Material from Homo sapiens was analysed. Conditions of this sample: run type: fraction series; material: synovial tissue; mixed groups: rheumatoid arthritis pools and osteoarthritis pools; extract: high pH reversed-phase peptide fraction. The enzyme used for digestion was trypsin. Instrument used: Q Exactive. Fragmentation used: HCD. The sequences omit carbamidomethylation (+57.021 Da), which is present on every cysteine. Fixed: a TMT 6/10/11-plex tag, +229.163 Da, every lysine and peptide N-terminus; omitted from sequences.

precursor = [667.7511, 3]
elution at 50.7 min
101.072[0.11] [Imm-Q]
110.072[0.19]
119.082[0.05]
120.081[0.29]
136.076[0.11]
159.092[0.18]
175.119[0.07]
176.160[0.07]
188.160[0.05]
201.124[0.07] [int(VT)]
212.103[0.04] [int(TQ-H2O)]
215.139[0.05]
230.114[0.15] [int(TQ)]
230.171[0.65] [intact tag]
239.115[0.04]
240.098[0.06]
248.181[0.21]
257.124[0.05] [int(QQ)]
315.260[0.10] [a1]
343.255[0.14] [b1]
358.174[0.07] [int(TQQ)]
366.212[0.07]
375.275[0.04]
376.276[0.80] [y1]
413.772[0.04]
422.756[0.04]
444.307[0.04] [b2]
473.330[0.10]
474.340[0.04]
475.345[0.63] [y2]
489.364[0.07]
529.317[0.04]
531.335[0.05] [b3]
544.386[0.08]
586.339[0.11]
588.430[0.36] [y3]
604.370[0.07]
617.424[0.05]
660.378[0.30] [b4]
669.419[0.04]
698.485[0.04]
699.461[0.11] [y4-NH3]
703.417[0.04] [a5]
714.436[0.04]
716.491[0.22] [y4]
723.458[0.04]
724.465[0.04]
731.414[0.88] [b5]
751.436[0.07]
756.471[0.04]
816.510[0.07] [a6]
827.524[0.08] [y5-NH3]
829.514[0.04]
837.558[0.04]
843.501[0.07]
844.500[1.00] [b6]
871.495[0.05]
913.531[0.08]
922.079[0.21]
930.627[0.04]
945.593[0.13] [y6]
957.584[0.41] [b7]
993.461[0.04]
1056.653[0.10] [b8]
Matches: {"ITSEALLVTQQLVK": "high"}
Mods: only the fixed ones
Elemental formula: C85[13C]8H163N19[15N]2O26
Theoretical neutral mass: 2000.2287 Da
Mass error: +1.4 ppm
Explained intensity: 68%
From protein: Cullin-associated NEDD8-dissociated protein 1 (CAND1, Q86VP6)
Location: 535-548
Taxon: Homo sapiens
Precursor neutral mass: 2000.231 Da
Order not shown by the fragments: T9-Q10